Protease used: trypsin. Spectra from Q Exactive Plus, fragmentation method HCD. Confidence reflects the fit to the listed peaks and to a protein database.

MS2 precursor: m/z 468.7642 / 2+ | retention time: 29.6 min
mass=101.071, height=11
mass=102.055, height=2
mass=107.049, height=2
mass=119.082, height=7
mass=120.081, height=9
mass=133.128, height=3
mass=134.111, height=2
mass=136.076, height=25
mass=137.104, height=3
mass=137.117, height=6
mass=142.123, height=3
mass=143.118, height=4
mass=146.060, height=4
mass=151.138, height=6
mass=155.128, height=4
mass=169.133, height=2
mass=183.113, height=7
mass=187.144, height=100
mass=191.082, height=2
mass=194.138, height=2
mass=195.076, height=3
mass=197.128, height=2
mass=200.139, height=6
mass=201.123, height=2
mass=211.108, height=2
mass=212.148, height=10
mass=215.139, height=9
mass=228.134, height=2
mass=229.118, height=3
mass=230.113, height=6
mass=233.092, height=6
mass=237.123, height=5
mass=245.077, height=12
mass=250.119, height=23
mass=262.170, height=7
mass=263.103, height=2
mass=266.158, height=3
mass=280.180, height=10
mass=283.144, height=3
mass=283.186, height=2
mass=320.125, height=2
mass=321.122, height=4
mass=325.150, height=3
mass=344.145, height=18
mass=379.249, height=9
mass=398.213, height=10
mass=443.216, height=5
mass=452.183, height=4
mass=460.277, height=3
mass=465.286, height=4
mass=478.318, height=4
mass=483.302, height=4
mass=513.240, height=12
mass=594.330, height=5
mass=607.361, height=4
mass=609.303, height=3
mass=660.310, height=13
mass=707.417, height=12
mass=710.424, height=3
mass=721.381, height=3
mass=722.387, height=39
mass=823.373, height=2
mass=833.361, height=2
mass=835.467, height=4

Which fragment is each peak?
151.138 = y1, 280.180 = y2, 379.249 = y3, 478.318 = y4, 607.361 = y5, 722.387 = y6, 835.467 = y7, 215.139 = b2, 133.128 = y1-H2O, 134.111 = y1-NH3, 262.170 = y2-H2O, 197.128 = b2-H2O, 187.144 = a2, 344.145 = DEV internal, 443.216 = DEVV internal, 102.055 = E immonium

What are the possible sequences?
1. TIDEVVEK[Label:2H(4)], 0.99